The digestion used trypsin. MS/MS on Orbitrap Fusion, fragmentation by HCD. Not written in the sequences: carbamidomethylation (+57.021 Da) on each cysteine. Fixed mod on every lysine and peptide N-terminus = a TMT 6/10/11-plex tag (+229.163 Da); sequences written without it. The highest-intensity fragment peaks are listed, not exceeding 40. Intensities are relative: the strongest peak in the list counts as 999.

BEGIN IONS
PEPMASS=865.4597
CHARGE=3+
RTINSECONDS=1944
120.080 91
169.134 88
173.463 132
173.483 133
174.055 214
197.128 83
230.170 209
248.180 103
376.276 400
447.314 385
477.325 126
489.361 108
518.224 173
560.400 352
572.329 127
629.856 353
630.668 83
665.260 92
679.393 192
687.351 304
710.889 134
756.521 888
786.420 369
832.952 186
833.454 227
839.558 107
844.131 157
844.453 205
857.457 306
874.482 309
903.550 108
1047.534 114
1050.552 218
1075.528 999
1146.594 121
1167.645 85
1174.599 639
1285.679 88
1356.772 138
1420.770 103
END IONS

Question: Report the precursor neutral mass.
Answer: In daltons, 2593.357, from (m/z − 1.00728) × 3.

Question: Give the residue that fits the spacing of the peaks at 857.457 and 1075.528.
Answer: For a gap of 218.071, the match is tryptophan (W) with dioxidation, with residue mass 218.069.

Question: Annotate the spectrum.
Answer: 376.276 y1, 447.314 y2, 560.400 y3, 756.521 y5, 903.550 y6, 1420.770 y11, 710.889 y11^2+, 572.329 b3, 687.351 b4, 786.420 b5, 857.457 b6, 1075.528 b7, 1174.599 b8, 839.558 y6-CH4SO, 1356.772 y11-CH4SO, 1047.534 a7, 1146.594 a8, 844.131 prec-CH4SO^3+, 169.134 int(VP-CO), 197.128 int(VP), 518.224 int(PGSFE), 665.260 int(PGSFEM(+15.99)), 120.080 Imm-F, 230.170 cleaved tag

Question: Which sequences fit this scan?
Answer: ENVDVAW(+31.99)VPGSFEM(+15.99)PVIAK (strong)

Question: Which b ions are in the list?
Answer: b3, b4, b5, b6, b7 and b8.

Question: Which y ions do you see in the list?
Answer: y1, y2, y3, y5, y6 and y11.

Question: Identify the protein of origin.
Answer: 6,7-dimethyl-8-ribityllumazine synthase (CHLRE_02g088850v5, A8I8Z1), residues 109 to 127.

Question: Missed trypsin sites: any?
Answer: Zero.